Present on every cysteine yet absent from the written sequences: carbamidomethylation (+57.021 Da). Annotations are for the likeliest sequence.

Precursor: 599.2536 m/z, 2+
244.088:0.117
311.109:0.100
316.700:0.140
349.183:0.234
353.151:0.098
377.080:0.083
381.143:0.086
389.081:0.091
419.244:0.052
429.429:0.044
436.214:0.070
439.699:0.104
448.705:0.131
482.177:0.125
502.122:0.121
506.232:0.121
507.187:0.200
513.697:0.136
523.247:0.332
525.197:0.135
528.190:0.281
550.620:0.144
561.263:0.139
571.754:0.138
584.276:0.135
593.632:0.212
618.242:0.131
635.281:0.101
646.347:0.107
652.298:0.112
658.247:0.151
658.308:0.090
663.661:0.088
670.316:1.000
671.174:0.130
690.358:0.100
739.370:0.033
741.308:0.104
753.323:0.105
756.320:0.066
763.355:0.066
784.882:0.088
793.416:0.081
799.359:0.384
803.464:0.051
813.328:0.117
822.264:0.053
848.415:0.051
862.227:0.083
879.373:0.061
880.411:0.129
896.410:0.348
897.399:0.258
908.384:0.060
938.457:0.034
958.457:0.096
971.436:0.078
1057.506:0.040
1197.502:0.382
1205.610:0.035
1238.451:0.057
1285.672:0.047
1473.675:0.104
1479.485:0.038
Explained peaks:
349.183,y3
436.214,y4
523.247,y5
670.316,y6
799.359,y7
896.410,y8
448.705,y8²⁺
528.190,b5
439.699,y8-H2O²⁺
381.143,b4-H2O
1197.502,parent
Peptide candidates: {"EGDPEFSSSSR": "99%"}
Chemical formula: C48H72N14O22; Mass error: -1.6 ppm; Matched intensity: 39%; Bond coverage: 6 of 10; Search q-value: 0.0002; From protein: Serine peptidase inhibitor, Kazal type 5 (Spink5, Q148R4); Species: Mus musculus; Precursor neutral mass: 1196.493 Da

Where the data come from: The sample was taken from Mus musculus. Recorded for this sample: material: sperm from caudal epididymis; time: 8 weeks old; multiplexed genotypes: Tmem232 knockout and wild type. The proteins had been digested by trypsin. The measurements were made on timsTOF Pro. Fragment peaks have been charge-reduced to 1+ wherever their charge could be determined.